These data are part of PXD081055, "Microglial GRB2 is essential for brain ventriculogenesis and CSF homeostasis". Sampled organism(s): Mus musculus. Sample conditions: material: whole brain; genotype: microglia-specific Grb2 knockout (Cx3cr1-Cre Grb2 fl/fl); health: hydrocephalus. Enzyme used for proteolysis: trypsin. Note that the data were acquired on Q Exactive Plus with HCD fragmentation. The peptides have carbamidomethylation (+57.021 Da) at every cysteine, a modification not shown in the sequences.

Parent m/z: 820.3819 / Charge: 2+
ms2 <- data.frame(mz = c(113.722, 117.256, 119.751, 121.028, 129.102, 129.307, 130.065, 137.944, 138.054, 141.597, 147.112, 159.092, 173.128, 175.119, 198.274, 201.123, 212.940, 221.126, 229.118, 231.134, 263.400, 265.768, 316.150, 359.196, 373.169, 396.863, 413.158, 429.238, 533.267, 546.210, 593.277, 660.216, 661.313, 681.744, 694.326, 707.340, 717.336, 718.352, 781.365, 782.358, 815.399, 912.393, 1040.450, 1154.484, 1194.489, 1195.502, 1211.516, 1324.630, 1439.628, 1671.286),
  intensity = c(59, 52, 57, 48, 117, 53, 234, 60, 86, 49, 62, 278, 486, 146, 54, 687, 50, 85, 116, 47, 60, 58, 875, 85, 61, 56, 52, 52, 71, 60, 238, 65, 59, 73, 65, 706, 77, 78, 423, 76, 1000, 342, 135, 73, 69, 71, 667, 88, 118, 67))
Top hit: SLDIGNQMSTSEETK
Match confidence: confident
PTMs: none | Elemental formula: C65H110N18O29S | Mass error: +5.2 ppm | Share of listed intensity explained: 54% | Backbone bonds with an ion: 10 of 14 | From protein: SCY1-like protein 2 (Scyl2, Q8CFE4) | Protein positions: 622-636
Interpreted peaks: 147.11 (y1) | 593.28 (y5) | 694.33 (y6) | 781.37 (y7) | 912.39 (y8) | 1040.45 (y9) | 1154.48 (y10) | 1211.52 (y11) | 1439.63 (y13) | 201.12 (b2) | 316.15 (b3) | 429.24 (b4) | 129.10 (y1-18) | 231.13 (y2-17) | 359.20 (y3-18) | 1194.49 (y11-17) | 173.13 (a2) | 229.12 (internal LD) | 1195.50 (y11-17+i)